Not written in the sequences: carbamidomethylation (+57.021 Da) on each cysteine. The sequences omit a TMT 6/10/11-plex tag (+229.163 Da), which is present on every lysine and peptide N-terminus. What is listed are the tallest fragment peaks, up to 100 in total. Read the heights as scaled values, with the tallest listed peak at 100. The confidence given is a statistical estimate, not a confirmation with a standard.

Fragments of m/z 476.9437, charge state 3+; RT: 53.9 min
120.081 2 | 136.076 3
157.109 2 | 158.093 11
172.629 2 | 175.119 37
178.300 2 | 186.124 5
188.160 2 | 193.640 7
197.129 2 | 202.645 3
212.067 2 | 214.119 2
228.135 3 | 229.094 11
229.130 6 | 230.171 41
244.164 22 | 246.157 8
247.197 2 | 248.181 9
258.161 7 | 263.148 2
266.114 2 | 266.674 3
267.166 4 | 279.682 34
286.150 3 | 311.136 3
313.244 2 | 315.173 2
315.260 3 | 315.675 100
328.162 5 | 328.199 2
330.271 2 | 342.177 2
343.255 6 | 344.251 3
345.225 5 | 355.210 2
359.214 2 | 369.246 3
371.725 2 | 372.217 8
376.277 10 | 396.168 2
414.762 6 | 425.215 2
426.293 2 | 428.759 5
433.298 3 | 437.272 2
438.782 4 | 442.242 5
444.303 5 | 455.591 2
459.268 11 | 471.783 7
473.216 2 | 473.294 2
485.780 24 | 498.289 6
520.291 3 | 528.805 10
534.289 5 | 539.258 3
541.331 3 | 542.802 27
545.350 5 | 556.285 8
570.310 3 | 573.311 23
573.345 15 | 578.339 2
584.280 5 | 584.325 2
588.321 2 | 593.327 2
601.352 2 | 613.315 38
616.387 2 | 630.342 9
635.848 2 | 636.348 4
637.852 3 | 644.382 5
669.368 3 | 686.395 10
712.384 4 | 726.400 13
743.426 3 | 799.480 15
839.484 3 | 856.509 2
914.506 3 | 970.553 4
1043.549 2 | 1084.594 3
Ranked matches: {"REDLLNNVAR": "99%"}
Modified residues: only the fixed ones
Intensity explained: 67%
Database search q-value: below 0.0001
Protein match: 4-aminobutyrate aminotransferase, mitochondrial (Abat, P61922)
Location: 401-410
Taxon: Mus musculus
Order taken from the database: none
Peak annotations: 157.11 = y1-H2O | 158.09 = y1-NH3 | 175.12 = y1 | 186.12 = int(NV-CO) | 193.64 = b1^2+ | 214.12 = int(NV) | 228.14 = int(LN) | 229.09 = int(NN) | 229.13 = y2-NH3 | 230.17 = intact tag | 246.16 = y2 | 258.16 = b2^2+ | 267.17 = y7^3+ | 315.68 = b3^2+ | 328.16 = int(NNV) | 328.20 = y3-NH3 | 342.18 = int(LNN) | 345.23 = y3 | 372.22 = b4^2+ | 428.76 = b5^2+ | 442.24 = y4-NH3 | 459.27 = y4 | 485.78 = b6^2+ | 498.29 = b2-NH3 | 534.29 = b7-NH3^2+ | 542.80 = b7^2+ | 556.29 = y5-NH3 | 573.31 = y5 | 613.32 = b3-NH3 | 630.34 = b3 | 669.37 = y6-NH3 | 686.40 = y6 | 726.40 = b4-NH3 | 743.43 = b4 | 799.48 = y7 | 839.48 = b5-NH3 | 856.51 = b5 | 914.51 = y8 | 970.55 = b6 | 1043.55 = y9 | 1084.59 = b7

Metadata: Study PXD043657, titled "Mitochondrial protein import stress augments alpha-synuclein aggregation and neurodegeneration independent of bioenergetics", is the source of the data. Source organism: Mus musculus. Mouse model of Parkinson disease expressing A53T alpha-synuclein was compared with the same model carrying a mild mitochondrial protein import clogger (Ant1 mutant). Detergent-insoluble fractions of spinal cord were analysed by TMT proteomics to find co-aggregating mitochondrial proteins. Sample conditions: material: spinal cord, Triton X-100 insoluble fraction; extract: 0.5% Triton X-100 insoluble fraction. Cleaved with trypsin. Acquisition instrument: Orbitrap Fusion Lumos.